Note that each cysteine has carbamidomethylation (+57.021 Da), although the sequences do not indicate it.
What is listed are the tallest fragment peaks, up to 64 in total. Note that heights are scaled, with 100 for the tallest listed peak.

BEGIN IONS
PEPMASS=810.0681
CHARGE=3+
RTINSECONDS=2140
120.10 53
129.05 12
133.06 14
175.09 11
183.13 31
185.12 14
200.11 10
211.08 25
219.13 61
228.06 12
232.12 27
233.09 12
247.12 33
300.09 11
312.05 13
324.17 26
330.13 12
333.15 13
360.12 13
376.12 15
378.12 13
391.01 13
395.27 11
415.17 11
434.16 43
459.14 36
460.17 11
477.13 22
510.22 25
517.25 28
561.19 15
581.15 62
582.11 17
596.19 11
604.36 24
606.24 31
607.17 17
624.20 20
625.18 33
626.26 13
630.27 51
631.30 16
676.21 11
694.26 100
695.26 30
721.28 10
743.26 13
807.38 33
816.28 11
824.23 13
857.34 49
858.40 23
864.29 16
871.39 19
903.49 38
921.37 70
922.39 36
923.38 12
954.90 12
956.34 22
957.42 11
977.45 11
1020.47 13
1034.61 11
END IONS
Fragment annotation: 175.09: y1 +R, 232.12: y2 +G, 333.15: y3 +T, 434.16: y4 +T, 581.15: y5 +M[Oxidation], 694.26: y6 +L, 807.38: y7 +I, 921.37: y8 +N, 1020.47: y9 +V, 247.12: b2 +FV, 376.12: b3 +E, 477.13: b4 +T, 624.20: b5 +F, 721.28: b6 +P, 625.18: b11++, 459.14: b4-H2O, 606.24: b5-H2O, 219.13: a2, 596.19: a5, 120.10: F immonium, 460.17: b4-H2O isotope, 582.11: y5 isotope, 695.26: y6 isotope, 922.39: y8 isotope
Proposed peptide: FVETFPILADDCVNILM[Oxidation]TTGR
Probability correct: 99%
Alternative assignments: -
Formula: C107H170N26O34S2
Calculated mass: 2427.1814 Da
Mass error: +0.4 ppm
Explained intensity: 53%
Bonds covered: 15 of 20
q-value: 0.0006
From protein: Integrator complex subunit 2 (IntS2, Q9VX31)
Residues: 1031-1051
Species: Drosophila melanogaster
Measured neutral mass: 2427.182 Da
Residues the ladder does not order: F1-V2, I7-D11

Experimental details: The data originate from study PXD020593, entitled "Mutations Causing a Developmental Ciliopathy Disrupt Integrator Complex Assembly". Species in the dataset: Drosophila melanogaster and Homo sapiens. Proteins were cut into peptides with trypsin. Measurements were performed with Orbitrap Fusion as the instrument. Fragment masses are of low resolution, good to about 0.5 m/z.